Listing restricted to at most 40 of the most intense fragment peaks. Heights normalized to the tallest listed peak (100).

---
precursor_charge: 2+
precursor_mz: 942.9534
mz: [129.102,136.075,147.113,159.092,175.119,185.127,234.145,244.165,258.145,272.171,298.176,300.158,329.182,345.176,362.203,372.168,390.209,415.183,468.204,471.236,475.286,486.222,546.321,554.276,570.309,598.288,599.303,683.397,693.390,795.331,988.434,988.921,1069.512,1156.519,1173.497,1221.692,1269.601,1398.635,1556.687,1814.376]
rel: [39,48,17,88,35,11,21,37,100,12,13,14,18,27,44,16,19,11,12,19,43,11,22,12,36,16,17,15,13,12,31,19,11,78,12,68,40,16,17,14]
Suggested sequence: SGLAGTELSDC[Carbamidomethyl]TFAIQSK
Est. probability: 0.99
Molecular formula: C79H129N21O30S; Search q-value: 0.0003; Protein match: Inhibitor of cysteine peptidase (Tb08.11J15.50, Q57YP6); Position in protein: 40-57; Order not shown by the fragments: S1-L3, G5-T6, S9-T12
Peak identities: 129.102 is y1-18, 147.113 is y1, 185.127 is LA internal, 234.145 is y2, 258.145 is b3, 329.182 is b4, 345.176 is y3-17, 362.203 is y3, 475.286 is y4, 546.321 is y5, 598.288 is b7-18, 693.390 is y6, 1156.519 is y10, 1269.601 is y11, 1398.635 is y12

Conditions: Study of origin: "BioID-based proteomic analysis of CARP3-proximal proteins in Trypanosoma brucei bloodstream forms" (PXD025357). The sample is from Trypanosoma brucei. Experimental condition: material: cells; time: bloodstream form. Enzyme: trypsin. The peptides were measured on Q Exactive. Charge deconvolution was applied to those fragments whose charge was readable.